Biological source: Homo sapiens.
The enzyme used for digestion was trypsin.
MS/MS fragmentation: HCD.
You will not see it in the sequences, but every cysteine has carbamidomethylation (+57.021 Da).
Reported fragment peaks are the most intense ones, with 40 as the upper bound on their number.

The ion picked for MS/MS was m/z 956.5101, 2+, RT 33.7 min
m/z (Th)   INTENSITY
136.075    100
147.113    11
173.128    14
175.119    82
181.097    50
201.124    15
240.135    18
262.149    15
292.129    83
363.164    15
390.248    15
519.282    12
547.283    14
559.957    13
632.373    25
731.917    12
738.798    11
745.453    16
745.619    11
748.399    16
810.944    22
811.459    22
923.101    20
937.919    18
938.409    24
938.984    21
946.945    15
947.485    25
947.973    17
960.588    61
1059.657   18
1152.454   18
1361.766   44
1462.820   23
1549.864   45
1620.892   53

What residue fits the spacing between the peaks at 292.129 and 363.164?
The two peaks differ by 71.035; this matches alanine (A), residue mass 71.037.

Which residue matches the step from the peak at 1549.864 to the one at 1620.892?
gap=71.028; residue=alanine (A); residue mass=71.037

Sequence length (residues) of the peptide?
The peptide has 17 residues.

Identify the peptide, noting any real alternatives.
1) YQASTSNTVSKLLEKSR	99%

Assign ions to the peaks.
- 175.119: y1
- 262.149: y2
- 390.248: y3
- 519.282: y4
- 632.373: y5
- 745.453: y6
- 960.588: y8
- 1059.657: y9
- 1361.766: y12
- 1462.820: y13
- 731.917: y13^2+
- 1549.864: y14
- 1620.892: y15
- 810.944: y15^2+
- 292.129: b2
- 363.164: b3
- 173.128: TV-28 internal
- 201.124: TV internal
- 136.075: Imm-Y

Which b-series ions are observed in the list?
b2 and b3.